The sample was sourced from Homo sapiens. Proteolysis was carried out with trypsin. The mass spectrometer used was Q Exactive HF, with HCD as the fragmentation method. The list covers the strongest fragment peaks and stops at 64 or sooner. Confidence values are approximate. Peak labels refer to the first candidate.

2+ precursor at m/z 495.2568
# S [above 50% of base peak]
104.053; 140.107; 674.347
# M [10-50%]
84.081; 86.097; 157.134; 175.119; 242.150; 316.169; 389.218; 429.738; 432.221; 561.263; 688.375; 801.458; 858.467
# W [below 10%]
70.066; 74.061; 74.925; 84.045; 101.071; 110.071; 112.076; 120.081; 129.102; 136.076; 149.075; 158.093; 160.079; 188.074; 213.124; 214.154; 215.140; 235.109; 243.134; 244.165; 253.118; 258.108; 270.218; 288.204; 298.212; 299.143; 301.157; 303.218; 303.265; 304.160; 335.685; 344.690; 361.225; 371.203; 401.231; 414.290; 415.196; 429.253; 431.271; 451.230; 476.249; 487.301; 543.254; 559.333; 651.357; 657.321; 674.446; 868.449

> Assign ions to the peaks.
84.05 E-H2O immonium, 86.10 L/I immonium, 101.07 Q immonium, 104.05 M immonium, 158.09 y1-NH3+, 175.12 y1+, 215.14 internal LE-CO, 243.13 internal LE, 258.11 internal EQ, 270.22 internal K(prop)L-CO, 298.21 internal K(prop)L, 299.14 b2-NH3+, 304.16 y2+, 316.17 b2+, 415.20 y3-NH3+, 429.25 b3+, 429.74 y6++, 432.22 y3+, 543.25 y4-H2O+, 561.26 y4+, 657.32 y5-NH3+, 674.35 y5+, 858.47 y6+

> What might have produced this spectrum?
1. MK(prop)LEQER (90%)

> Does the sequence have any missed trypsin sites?
It has none.

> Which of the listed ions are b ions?
b2 and b3.